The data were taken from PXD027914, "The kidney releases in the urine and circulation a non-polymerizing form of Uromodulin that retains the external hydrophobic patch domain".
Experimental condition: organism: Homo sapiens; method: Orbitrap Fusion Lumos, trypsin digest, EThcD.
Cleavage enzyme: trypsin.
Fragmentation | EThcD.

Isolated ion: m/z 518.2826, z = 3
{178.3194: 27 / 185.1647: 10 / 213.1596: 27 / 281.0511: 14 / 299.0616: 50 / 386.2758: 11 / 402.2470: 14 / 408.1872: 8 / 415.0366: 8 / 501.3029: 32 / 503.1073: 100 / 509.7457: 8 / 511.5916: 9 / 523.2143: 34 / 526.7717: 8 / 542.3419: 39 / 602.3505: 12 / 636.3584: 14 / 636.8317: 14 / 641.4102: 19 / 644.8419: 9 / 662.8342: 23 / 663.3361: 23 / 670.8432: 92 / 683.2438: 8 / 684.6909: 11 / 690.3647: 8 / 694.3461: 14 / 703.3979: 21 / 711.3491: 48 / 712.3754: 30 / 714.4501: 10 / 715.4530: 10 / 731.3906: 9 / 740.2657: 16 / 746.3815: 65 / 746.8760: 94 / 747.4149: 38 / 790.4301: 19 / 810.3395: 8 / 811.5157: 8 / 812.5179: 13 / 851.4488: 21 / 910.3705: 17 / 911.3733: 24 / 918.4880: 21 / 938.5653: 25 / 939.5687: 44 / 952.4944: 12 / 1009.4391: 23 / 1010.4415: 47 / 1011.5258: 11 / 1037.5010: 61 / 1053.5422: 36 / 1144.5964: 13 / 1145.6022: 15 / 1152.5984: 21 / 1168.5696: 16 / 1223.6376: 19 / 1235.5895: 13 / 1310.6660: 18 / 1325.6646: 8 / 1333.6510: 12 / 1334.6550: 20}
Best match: LVGVDTTSQHPASLK (secure)
Mods: none
Theoretical neutral mass: 1551.8257 Da
Backbone bonds with an ion: 11 of 14
Peak annotations: y13^2 = 670.84 | z4 = 402.25 | z6 +HP = 636.36 | z8 +SQ = 851.45 | z9 +T = 952.49 | z10 +T = 1053.54 | z11 +D = 1168.57 | z13^2 +GV = 662.83 | b2 +LV = 213.16 | c4 = 386.28 | c5 +D = 501.30 | c6 +T = 602.35 | c7 +T = 703.40 | c8 +S = 790.43 | c9 +Q = 918.49 | c11 +HP = 1152.60 | c12 +A = 1223.64 | c13 +S = 1310.67 | c14^2 +L = 712.38 | y10-NH3^2 = 526.77 | z13+H = 1325.66 | a2 = 185.16 | z13^2 13C = 663.34